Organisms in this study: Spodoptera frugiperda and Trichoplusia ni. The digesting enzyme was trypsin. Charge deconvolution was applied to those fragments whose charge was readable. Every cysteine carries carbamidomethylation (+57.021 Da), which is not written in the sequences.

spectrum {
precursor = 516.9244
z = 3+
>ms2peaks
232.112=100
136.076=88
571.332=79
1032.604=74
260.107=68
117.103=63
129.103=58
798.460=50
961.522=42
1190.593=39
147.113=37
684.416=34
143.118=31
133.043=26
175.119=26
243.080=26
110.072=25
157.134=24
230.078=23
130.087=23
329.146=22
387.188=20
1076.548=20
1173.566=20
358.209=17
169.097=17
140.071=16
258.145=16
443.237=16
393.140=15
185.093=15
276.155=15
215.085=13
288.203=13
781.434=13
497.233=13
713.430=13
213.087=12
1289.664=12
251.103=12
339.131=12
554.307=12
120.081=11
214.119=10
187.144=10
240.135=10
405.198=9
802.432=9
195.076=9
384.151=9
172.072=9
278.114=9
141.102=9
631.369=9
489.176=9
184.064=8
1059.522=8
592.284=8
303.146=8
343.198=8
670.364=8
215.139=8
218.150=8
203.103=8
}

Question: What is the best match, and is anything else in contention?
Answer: VCVNDYNIGRPNK
Certainty: almost certain

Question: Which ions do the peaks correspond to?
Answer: [(129.103, "y1-18"), (130.087, "y1-17"), (133.043, "immonium C(cam)"), (136.076, "immonium Y"), (147.113, "y1"), (214.119, "int. VN"), (230.078, "int. ND"), (232.112, "a2"), (260.107, "b2"), (278.114, "int. YN"), (329.146, "int. VND"), (358.209, "y3"), (393.140, "int. NDY"), (489.176, "int. CVND"), (554.307, "y5-17"), (571.332, "y5"), (684.416, "y6"), (781.434, "y7-17"), (798.460, "y7"), (961.522, "y8"), (1059.522, "y9-17"), (1076.548, "y9"), (1190.593, "y10"), (1289.664, "y11")]

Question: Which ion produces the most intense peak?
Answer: m/z 232.112 is labelled a2, which refers to the first 2 residues (VC), charge 1+, minus CO.